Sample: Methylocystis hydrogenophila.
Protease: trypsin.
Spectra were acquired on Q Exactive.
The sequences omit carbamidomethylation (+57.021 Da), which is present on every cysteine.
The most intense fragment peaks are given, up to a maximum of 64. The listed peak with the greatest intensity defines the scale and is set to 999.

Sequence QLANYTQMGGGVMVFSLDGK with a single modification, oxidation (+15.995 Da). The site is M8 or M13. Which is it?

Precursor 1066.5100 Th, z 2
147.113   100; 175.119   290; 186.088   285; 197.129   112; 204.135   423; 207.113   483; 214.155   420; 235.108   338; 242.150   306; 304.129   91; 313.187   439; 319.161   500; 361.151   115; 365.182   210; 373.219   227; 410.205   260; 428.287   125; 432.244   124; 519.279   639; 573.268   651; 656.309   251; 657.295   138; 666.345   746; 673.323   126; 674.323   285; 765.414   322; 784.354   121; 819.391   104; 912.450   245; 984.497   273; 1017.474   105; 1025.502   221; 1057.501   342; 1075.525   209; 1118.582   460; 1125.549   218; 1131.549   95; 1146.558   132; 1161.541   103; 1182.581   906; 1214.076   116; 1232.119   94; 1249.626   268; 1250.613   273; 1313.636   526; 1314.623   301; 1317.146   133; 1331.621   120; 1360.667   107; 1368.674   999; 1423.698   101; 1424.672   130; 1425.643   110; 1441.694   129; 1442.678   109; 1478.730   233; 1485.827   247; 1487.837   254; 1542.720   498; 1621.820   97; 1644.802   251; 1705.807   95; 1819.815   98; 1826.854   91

The ions y8 at 912.450, y11 at 1125.549 and y12 at 1182.581 fit M13 and not M8. M13 carries the modification: QLANYTQMGGGVM[Oxidation]VFSLDGK.

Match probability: 0.99
Peaks accounted for: 147.113: y1, 186.088: int. AN, 204.135: y2, 207.113: int. FS-CO, 214.155: a2, 235.108: int. FS, 242.150: b2, 313.187: b3, 319.161: y3, 361.151: int. TQM, 410.205: b4-NH3, 432.244: y4, 519.279: y5, 573.268: b5-NH3, 666.345: y6, 673.323: b6-H2O, 674.323: b6-NH3, 765.414: y7, 819.391: b7, 912.450: y8, 1057.501: p-H2O^2, 1118.582: y12-CH4SO, 1125.549: y11, 1182.581: y12, 1249.626: y13-CH4SO, 1313.636: y13, 1424.672: y14-NH3, 1441.694: y14, 1478.730: y15-CH4SO, 1542.720: y15, 1705.807: y16, 1819.815: y17